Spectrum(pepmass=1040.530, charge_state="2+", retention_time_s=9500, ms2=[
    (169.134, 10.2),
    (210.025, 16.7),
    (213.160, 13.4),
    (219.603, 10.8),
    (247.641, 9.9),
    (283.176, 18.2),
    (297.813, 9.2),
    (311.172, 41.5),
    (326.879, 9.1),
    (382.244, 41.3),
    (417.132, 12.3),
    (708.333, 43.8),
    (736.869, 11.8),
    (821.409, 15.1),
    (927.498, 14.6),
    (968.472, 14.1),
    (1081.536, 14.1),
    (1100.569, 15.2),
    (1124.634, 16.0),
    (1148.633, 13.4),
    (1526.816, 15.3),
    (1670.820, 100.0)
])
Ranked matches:
  VGGPVPNTNYLFLGDFVDR, 90%
From protein: Serine/threonine-protein phosphatase 4 catalytic subunit 1 (pph-4.1, Q9XW79); Residues whose order the peaks leave open: V1-P4, P6-L11, G14-R19
Peak annotations: a4 = 283.176, b4 = 311.172, y6 = 708.333, y7 = 821.409, y8 = 968.472, y14 = 1670.820

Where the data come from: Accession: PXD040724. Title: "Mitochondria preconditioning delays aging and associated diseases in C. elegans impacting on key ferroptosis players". The sample was prepared from Caenorhabditis elegans. The sample: material: whole worms; extract: tryptic digest of worm lysate. The proteins were cleaved with trypsin. Acquisition instrument: Q Exactive.